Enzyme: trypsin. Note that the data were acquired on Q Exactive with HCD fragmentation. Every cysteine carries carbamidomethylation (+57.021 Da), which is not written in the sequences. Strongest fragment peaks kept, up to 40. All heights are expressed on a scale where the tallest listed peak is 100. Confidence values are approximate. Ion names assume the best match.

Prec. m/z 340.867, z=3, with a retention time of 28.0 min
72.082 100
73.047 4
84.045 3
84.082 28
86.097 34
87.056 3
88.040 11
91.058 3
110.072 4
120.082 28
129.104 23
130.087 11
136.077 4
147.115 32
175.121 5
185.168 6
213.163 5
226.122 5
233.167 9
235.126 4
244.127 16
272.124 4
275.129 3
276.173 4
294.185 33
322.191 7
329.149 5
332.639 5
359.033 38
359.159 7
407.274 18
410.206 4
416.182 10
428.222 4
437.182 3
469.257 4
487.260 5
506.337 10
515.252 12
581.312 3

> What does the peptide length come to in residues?
Residue count: 9.

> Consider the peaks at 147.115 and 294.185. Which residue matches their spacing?
The gap comes to 147.070. The residue that fits is phenylalanine (F), residue mass 147.068.

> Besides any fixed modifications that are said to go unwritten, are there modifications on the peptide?
The answer is no.

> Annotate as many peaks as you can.
72.082 imm(V)
84.082 imm(K-17)
86.097 imm(L/I)
88.040 a1
120.082 imm(F)
129.104 y1-18
130.087 y1-17
147.115 y1
185.168 int(VL-28)
213.163 int(VL)
226.122 b2-18
244.127 b2
276.173 y2-18
294.185 y2
359.159 b3
407.274 y3
416.182 b4
487.260 a5
506.337 y4
515.252 b5

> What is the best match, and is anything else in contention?
DKDGVVLFK
P(correct): 99%

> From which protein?
Protein disulfide-isomerase (P4HB, P07237), residues 199 to 207.